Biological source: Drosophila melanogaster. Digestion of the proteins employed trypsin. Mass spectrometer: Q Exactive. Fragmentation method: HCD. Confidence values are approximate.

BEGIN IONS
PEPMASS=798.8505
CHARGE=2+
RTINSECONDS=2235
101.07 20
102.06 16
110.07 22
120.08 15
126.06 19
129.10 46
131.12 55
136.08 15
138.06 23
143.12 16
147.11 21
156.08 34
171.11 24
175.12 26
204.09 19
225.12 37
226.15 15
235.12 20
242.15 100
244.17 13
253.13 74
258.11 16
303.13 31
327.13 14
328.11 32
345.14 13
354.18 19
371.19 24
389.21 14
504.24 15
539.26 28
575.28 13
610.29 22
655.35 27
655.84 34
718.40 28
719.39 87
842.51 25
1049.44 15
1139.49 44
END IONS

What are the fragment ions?
y1 at 156.08 | y2 at 253.13 | y3 at 354.18 | y5 at 539.26 | y6 at 610.29 | y11 at 1139.49 | b2 at 242.15 | b3 at 371.19 | y2-H2O at 235.12 | b2-NH3 at 225.12 | internal QES-H2O at 327.13 | internal PDD at 328.11 | internal QES at 345.14 | Q immonium at 101.07 | E immonium at 102.06 | H immonium at 110.07

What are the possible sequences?
LQESPDDMAAGQTPH, probability 0.99

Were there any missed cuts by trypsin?
No missed sites.

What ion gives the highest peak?
Peak m/z 242.15 -> b2: the first 2 residues (LQ), charge 1+.

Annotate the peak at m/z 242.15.
The identity of the m/z 242.15 peak is b2: the first 2 residues (LQ), charge 1+.